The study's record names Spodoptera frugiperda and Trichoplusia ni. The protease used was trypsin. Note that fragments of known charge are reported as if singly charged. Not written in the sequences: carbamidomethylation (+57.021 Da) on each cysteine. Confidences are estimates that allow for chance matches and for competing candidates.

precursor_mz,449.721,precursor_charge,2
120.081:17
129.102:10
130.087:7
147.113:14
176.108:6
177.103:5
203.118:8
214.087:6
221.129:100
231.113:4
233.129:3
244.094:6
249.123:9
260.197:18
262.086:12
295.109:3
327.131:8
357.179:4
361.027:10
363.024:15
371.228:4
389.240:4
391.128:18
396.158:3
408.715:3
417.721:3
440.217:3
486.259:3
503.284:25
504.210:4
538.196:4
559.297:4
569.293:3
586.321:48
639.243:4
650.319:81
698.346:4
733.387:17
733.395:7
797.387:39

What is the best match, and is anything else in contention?
TFM[Oxidation]NELK
Est. probability: 0.99

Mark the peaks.
F immonium (120.081); y1-H2O (129.102); y1-NH3 (130.087); y1 (147.113); a2 (221.129); b2-H2O (231.113); NE internal (244.094); b2 (249.123); y2 (260.197); M[Oxidation]N internal (262.086); FM[Oxidation] internal (295.109); NEL internal (357.179); y3-H2O (371.228); y3 (389.240); M[Oxidation]NE internal (391.128); b3 (396.158); p-CH4SO²⁺ (417.721); y4-NH3 (486.259); y4 (503.284); M[Oxidation]NEL internal (504.210); FM[Oxidation]NE internal (538.196); y5-CH4SO (586.321); b5 (639.243); y5 (650.319); y6-CH4SO (733.387); y6 (797.387)

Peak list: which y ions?
y1, y2, y3, y4, y5 and y6.

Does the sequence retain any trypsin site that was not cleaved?
Zero.